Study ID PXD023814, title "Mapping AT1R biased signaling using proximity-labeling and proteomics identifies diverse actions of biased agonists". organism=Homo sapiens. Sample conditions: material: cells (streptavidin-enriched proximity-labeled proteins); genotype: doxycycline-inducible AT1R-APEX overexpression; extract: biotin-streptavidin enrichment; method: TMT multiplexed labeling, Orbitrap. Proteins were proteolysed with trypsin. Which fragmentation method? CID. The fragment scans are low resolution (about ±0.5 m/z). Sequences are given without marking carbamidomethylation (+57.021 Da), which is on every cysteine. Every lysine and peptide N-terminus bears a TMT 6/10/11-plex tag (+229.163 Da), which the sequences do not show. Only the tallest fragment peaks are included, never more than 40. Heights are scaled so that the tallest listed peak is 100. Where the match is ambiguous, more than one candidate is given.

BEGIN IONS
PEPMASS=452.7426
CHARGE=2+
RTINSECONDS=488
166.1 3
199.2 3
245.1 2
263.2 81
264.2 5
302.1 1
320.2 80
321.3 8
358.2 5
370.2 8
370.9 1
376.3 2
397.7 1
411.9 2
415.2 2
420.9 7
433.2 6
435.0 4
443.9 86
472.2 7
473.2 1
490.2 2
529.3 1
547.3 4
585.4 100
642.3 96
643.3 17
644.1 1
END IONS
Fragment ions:
- 585.4: b4
- 642.3: b5
- 443.9: precursor-H2O++
- 263.2: y2
- 320.2: y3
- 643.3: b5 M+1
- 472.2: b3
- 433.2: y4
- 358.2: b1
- 547.3: y6
- 166.1: y1
- 473.2: b3 M+1
Proposed peptides:
1) QGGLGPM(+15.99) (0.99)
Modifications: oxidation on M7; Calculated mass: 903.4687 Da; Precursor mass error: +2.2 ppm; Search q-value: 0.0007; Source protein: Peroxiredoxin-1 (PRDX1, Q06830); Location: 94-100; Taxon: Homo sapiens; Measured neutral mass: 903.471 Da; Specificity: one end was not made by the enzyme; Order not fixed by the main ion series: none